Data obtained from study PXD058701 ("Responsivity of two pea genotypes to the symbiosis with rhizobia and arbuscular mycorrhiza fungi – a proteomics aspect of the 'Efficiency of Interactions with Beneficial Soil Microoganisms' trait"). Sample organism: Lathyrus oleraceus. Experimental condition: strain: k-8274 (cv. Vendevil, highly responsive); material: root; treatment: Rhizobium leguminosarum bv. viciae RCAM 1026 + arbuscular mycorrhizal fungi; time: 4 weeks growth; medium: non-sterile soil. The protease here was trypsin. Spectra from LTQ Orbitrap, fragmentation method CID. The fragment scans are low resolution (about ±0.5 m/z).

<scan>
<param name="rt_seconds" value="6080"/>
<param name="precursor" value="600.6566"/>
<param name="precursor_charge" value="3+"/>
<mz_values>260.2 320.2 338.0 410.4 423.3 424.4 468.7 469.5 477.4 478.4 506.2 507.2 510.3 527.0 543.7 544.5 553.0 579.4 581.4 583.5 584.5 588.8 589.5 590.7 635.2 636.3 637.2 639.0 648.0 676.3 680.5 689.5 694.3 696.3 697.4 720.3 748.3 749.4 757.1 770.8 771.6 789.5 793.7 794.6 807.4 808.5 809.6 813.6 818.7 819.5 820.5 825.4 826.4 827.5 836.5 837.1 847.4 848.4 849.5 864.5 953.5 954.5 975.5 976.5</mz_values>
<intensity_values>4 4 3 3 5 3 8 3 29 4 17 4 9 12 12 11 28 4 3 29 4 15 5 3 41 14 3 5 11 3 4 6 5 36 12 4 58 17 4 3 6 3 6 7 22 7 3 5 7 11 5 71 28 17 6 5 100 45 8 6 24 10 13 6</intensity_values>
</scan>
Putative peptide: GRYEEIVKEVSSYLK
Assignment confidence: uncertain, 60%
Alternative assignments: ARYDEIVKEVSSYLK, uncertain, 40%
The evidence is split between these peptides.
Fragment matches for the first candidate: y2 (260.2), y3 (423.3), y4 (510.3), y6 (696.3), y7 (825.4), y8 (953.5), y8^2+ (477.4), y9^2+ (527.0), y10^2+ (583.5), y11^2+ (648.0), b4 (506.2), b5 (635.2), b6 (748.3), b7 (847.4), b8 (975.5), b9^2+ (553.0), y7-H2O (807.4), b9-H2O^2+ (543.7), a6 (720.3), y8-NH3^2+ or y8-H2O^2+ (468.7), b4 M+1 (507.2), b5 M+1 (636.3), y6 M+1 (697.4), b6 M+1 (749.4), y7-H2O M+1 (808.5), y7 M+1 (826.4), b7 M+1 (848.4), y8 M+1 (954.5), b8 M+1 (976.5)